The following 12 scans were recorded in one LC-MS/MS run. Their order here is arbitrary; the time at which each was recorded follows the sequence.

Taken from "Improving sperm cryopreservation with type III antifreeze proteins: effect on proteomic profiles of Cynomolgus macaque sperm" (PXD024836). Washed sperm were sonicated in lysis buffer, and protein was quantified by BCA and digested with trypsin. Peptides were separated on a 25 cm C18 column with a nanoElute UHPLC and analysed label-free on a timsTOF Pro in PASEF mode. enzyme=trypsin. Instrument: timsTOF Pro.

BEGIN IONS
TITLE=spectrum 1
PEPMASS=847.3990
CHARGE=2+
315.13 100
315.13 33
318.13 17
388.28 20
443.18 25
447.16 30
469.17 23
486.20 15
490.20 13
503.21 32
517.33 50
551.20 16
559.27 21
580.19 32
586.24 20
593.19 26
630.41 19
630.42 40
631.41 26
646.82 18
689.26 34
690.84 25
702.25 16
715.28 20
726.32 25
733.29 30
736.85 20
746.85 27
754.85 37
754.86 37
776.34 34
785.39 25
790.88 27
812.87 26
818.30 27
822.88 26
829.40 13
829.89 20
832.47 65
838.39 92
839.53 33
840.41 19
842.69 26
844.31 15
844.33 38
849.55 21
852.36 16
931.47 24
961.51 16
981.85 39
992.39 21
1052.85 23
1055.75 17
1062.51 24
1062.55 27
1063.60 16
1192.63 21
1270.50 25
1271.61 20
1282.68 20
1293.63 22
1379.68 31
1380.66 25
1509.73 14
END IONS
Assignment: NAESTETESDLELKK (near certain)
Fragment assignments:
388.28	y_3 +LKK
517.33	y_4 +E
630.42	y_5 +L
832.47	y_7 +SD
961.51	y_8 +E
1062.55	y_9 +T
646.82	y_11^2 +TE
1379.68	y_12 +S
754.86	y_13^2 +E
315.13	b_3 +NAE
503.21	b_5 +ST
733.29	b_7 +ET
715.28	b_7-18
844.33	b_8-18
838.39	parent-18^2
318.13	int(EST)
RT: 10.6 min

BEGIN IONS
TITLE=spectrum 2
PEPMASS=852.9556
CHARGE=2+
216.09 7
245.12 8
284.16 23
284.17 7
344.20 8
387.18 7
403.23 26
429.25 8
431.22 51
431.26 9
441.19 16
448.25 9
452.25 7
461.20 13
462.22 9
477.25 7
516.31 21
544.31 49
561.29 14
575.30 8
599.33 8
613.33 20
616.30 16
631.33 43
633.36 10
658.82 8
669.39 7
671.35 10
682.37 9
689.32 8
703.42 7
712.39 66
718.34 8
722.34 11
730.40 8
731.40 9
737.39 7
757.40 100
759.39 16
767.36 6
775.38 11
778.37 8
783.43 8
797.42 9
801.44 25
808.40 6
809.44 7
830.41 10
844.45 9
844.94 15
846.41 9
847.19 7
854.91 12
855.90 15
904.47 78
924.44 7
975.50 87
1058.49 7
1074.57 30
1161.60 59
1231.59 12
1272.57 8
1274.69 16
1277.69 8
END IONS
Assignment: SPVFLSVAFPVEDVAK (near certain)
Fragment assignments:
561.29	y_5
757.40	y_7 +PV
904.47	y_8 +F
975.50	y_9 +A
1074.57	y_10 +V
1161.60	y_11 +S
1274.69	y_12 +L
809.44	y_15^2 +PVF
284.16	b_3 +SPV
431.22	b_4 +F
544.31	b_5 +L
631.33	b_6 +S
730.40	b_7 +V
801.44	b_8 +A
613.33	b_6-18
712.39	b_7-18
783.43	b_8-18
516.31	a_5
844.45	parent-17^2
441.19	int(PVED)
RT: 72.7 min

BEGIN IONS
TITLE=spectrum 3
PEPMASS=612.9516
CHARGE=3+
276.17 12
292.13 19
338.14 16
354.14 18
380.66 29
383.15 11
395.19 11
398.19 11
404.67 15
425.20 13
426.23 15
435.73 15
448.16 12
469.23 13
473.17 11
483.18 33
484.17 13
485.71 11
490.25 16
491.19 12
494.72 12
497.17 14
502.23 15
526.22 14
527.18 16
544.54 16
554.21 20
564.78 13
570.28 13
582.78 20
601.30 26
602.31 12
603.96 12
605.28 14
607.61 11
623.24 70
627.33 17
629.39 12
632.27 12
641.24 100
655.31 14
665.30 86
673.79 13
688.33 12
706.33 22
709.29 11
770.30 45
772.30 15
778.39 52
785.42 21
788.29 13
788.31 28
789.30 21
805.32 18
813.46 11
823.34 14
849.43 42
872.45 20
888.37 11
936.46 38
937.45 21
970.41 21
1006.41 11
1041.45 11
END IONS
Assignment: DTHEASFLSALYM[+15.9949]HAK (near certain)
Fragment assignments:
502.23	y_4
665.30	y_5 +Y
778.39	y_6 +L
849.43	y_7 +A
936.46	y_8 +S
354.14	b_3 +DTH
483.18	b_4 +E
554.21	b_5 +A
641.24	b_6 +S
788.31	b_7 +F
494.72	b_9^2 +LS
601.30	y_5-64
785.42	y_7-64
872.45	y_8-64
623.24	b_6-18
770.30	b_7-18
970.41	b_9-18
485.71	b_9-18^2
1041.45	b_10-18
526.22	a_5
448.16	int(YM[+15.9949]H)
RT: 42.5 min

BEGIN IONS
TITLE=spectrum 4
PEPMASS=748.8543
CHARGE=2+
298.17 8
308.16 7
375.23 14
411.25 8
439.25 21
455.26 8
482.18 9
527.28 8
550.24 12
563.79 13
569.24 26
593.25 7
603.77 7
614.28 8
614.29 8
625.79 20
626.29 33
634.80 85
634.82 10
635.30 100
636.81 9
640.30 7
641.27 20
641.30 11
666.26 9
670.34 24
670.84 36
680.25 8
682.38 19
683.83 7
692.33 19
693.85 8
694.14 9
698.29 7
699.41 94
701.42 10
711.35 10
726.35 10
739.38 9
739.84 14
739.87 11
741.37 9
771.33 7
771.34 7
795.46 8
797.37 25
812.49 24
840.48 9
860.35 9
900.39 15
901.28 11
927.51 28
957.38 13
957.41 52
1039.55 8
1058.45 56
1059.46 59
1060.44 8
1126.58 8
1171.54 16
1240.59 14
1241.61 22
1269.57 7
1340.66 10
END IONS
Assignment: LDPLTGEMAC[+57.0215]VYK (near certain)
Fragment assignments:
640.30	y_5
771.34	y_6 +M
900.39	y_7 +E
957.41	y_8 +G
1058.45	y_9 +T
1171.54	y_10 +L
634.80	y_11^2 +P
439.25	b_4
726.35	b_7 +TGE
625.79	y_11-18^2
626.29	y_11-17^2
308.16	b_3-18
298.17	a_3
411.25	a_4
739.84	parent-18^2
635.30	y_11^2+i
1059.46	y_9+i
RT: 46.5 min

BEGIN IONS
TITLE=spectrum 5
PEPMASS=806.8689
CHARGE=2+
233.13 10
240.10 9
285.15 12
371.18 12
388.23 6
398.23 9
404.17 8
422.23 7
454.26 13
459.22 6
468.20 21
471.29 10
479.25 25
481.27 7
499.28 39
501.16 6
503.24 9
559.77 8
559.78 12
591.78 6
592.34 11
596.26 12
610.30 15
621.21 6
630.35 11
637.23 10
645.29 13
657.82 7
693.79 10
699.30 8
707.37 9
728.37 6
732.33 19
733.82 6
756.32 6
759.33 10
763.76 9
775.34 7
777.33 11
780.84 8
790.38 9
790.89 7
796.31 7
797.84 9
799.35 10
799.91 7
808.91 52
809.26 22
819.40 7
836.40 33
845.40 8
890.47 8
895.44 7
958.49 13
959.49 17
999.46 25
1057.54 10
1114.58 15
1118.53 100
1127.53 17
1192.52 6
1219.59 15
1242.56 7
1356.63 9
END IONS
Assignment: EQLDQYEDLGFQK (near certain)
Fragment assignments:
422.23	y_3 +FQK
479.25	y_4 +G
592.34	y_5 +L
707.37	y_6 +D
836.40	y_7 +E
999.46	y_8 +Y
1127.53	y_9 +Q
1242.56	y_10 +D
371.18	b_3 +EQL
777.33	b_6 +DQY
240.10	b_2-18
468.20	b_4-18
596.26	b_5-18
759.33	b_6-18
Likely also present: M[+15.9949]LC[+57.0215]DTWC[+57.0215]IEAAAR (2+, m/z 806.84): y_4 388.23, y_6 630.35, b_5 637.23, y_7 790.38, y_10 1192.52
RT: 39.4 min

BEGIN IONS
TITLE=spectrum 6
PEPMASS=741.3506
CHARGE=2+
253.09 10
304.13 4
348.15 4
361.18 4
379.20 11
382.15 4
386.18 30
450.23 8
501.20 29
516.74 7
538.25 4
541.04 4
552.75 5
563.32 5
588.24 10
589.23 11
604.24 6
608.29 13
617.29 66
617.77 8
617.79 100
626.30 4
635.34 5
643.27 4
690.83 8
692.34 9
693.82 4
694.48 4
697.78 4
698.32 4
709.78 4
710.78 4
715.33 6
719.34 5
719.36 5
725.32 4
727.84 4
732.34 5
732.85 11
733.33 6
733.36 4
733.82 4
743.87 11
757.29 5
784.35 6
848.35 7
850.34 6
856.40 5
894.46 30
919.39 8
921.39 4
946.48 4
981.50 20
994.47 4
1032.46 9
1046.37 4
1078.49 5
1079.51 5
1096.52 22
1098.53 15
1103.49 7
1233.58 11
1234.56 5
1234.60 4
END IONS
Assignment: TFHDSPYALAMTK (near certain)
Fragment assignments:
379.20	y_3 +MTK
450.23	y_4 +A
563.32	y_5 +L
894.46	y_8 +PYA
981.50	y_9 +S
1096.52	y_10 +D
1233.58	y_11 +H
617.29	y_11^2
690.83	y_12^2 +F
386.18	b_3 +TFH
501.20	b_4 +D
588.24	b_5 +S
848.35	b_7 +PY
919.39	b_8 +A
1032.46	b_9 +L
516.74	b_9^2
1103.49	b_10 +A
1234.56	b_11 +M
617.77	b_11^2
361.18	y_3-18
1078.49	y_10-18
1079.51	y_10-17
608.29	y_11-18^2
732.34	parent-18^2
732.85	parent-17^2
253.09	int(HD)
348.15	int(SPY)
617.79	y_11^2+i
RT: 26.2 min

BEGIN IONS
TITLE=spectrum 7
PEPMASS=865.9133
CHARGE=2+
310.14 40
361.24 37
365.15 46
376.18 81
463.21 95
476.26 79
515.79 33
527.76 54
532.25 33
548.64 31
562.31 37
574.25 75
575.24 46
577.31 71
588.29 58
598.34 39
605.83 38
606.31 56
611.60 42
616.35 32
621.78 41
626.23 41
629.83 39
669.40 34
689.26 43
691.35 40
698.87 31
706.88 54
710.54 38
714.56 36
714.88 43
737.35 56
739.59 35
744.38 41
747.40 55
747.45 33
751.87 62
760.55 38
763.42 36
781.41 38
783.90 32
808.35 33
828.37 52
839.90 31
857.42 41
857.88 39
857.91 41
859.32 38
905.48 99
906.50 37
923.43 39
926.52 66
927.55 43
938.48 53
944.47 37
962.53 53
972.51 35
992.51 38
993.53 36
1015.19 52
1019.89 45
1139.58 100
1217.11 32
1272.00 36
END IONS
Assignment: DIFSEFSSAGLTDITK (near certain)
Fragment assignments:
361.24	y_3 +ITK
476.26	y_4 +D
577.31	y_5 +T
905.48	y_9
992.51	y_10 +S
1139.58	y_11 +F
751.87	y_14^2 +FSE
376.18	b_3 +DIF
463.21	b_4 +S
574.25	b_5-18
808.35	b_7-18
RT: 76.2 min

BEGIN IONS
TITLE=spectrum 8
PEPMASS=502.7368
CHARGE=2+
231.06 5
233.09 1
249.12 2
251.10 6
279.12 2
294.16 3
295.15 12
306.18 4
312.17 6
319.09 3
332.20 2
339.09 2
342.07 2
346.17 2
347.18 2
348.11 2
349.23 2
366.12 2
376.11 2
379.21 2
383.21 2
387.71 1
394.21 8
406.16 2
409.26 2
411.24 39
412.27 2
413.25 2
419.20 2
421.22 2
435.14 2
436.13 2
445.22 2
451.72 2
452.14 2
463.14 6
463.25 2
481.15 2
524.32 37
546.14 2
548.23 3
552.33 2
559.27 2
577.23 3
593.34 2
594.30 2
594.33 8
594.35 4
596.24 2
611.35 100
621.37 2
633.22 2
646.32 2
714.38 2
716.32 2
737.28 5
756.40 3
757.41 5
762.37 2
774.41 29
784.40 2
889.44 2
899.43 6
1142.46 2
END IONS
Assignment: DDYSIVHR (near certain)
Fragment assignments:
312.17	y_2 +HR
411.24	y_3 +V
524.32	y_4 +I
611.35	y_5 +S
306.18	y_5^2
774.41	y_6 +Y
387.71	y_6^2
889.44	y_7 +D
445.22	y_7^2
231.06	b_2 +DD
481.15	b_4 +YS
294.16	y_2-18
295.15	y_2-17
394.21	y_3-17
593.34	y_5-18
594.33	y_5-17
756.40	y_6-18
376.11	b_3-18
463.14	b_4-18
366.12	a_3
233.09	int(YS-18)
251.10	int(YS)
463.25	int(YSIV)
RT: 9.8 min

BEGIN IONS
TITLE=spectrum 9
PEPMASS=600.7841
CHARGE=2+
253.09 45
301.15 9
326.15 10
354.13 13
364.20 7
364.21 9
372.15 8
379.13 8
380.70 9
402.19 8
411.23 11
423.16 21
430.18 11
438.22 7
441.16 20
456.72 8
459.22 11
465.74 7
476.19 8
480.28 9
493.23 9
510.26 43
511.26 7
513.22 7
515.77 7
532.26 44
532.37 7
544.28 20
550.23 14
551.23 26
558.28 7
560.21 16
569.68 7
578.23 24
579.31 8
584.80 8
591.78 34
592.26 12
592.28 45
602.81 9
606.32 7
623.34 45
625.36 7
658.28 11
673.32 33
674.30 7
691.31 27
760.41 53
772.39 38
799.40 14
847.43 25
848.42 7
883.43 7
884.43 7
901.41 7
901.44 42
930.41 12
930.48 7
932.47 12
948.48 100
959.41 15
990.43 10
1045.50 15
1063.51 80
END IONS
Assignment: HDTSHIFTSR (near certain)
Fragment assignments:
510.26	y_4
623.34	y_5 +I
760.41	y_6 +H
847.43	y_7 +S
948.48	y_8 +T
1063.51	y_9 +D
532.26	y_9^2
253.09	b_2 +HD
354.13	b_3 +T
441.16	b_4 +S
578.23	b_5 +H
691.31	b_6 +I
493.23	y_4-17
606.32	y_5-17
930.48	y_8-18
465.74	y_8-18^2
1045.50	y_9-18
423.16	b_4-18
560.21	b_5-18
326.15	a_3
550.23	a_5
591.78	parent-18^2
592.28	parent-17^2
RT: 5.7 min

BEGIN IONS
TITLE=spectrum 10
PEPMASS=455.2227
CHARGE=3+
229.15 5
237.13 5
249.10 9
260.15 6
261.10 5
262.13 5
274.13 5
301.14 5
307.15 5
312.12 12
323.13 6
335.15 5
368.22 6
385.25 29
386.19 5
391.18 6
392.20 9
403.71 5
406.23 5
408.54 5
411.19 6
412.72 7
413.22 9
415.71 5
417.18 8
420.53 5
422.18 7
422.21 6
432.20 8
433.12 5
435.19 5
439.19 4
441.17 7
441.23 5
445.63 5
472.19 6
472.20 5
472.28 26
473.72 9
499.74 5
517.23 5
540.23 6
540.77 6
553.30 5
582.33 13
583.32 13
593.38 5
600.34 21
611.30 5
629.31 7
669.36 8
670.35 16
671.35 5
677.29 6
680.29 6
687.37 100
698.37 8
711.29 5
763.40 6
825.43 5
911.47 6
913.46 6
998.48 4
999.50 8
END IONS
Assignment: EHVSSHSQSPIR (near certain)
Fragment assignments:
385.25	y_3 +PIR
472.28	y_4 +S
600.34	y_5 +Q
687.37	y_6 +S
412.72	y_7^2 +H
911.47	y_8 +S
998.48	y_9 +S
499.74	y_9^2
540.23	b_5
677.29	b_6 +H
368.22	y_3-17
582.33	y_5-18
583.32	y_5-17
669.36	y_6-18
670.35	y_6-17
403.71	y_7-18^2
540.77	y_10-17^2
249.10	b_2-18
435.19	b_4-18
237.13	int(HV)
274.13	int(VSS)
411.19	int(HVSS)
RT: 3.4 min

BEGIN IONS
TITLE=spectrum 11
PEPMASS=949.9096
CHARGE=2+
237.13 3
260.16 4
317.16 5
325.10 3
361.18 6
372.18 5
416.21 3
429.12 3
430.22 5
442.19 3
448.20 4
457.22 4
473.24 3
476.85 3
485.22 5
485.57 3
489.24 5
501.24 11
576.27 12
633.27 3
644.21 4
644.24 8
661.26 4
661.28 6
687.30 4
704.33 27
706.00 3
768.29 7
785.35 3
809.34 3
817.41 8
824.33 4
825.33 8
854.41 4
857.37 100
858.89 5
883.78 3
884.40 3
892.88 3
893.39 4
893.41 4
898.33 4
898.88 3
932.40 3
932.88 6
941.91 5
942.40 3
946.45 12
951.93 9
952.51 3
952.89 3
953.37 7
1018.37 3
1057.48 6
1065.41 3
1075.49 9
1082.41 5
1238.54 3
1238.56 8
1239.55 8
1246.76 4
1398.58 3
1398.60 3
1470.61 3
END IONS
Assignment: NAPFAC[+57.0215]YEEIQSQADR (near certain)
Fragment assignments:
361.18	y_3 +ADR
489.24	y_4 +Q
576.27	y_5 +S
704.33	y_6 +Q
817.41	y_7 +I
946.45	y_8 +E
1075.49	y_9 +E
1238.56	y_10 +Y
1398.60	y_11 +C[+57.0215]
857.37	y_14^2 +PFA
892.88	y_15^2 +A
501.24	b_5
661.28	b_6 +C[+57.0215]
824.33	b_7 +Y
953.37	b_8 +E
1082.41	b_9 +E
687.30	y_6-17
1057.48	y_9-18
884.40	y_15-17^2
644.24	b_6-17
1065.41	b_9-17
768.29	int(PFAC[+57.0215]YE)
893.39	y_15^2+i
1239.55	y_10+i
RT: 37.2 min

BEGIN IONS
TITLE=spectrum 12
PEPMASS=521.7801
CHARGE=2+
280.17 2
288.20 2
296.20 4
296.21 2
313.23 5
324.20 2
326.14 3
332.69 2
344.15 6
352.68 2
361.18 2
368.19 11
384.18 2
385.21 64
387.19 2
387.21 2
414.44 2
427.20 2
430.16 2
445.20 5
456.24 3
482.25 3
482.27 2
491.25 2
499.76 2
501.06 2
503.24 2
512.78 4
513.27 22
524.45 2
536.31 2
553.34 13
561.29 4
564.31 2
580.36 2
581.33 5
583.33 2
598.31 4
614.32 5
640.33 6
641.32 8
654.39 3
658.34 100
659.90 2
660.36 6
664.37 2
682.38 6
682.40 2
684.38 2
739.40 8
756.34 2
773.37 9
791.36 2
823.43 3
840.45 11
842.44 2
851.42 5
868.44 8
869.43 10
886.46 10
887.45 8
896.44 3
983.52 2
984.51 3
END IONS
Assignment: RIDPVTGER (near certain)
Fragment assignments:
361.18	y_3 +GER
561.29	y_5 +VT
658.34	y_6 +P
773.37	y_7 +D
387.19	y_7^2
886.46	y_8 +I
385.21	b_3 +RID
482.27	b_4 +P
581.33	b_5 +V
682.38	b_6 +T
739.40	b_7 +G
868.44	b_8 +E
344.15	y_3-17
445.20	y_4-17
640.33	y_6-18
641.32	y_6-17
756.34	y_7-17
869.43	y_8-17
368.19	b_3-17
564.31	b_5-17
664.37	b_6-18
332.69	b_6-18^2
851.42	b_8-17
553.34	a_5
840.45	a_8
512.78	parent-18^2
513.27	parent-17^2
RT: 6.0 min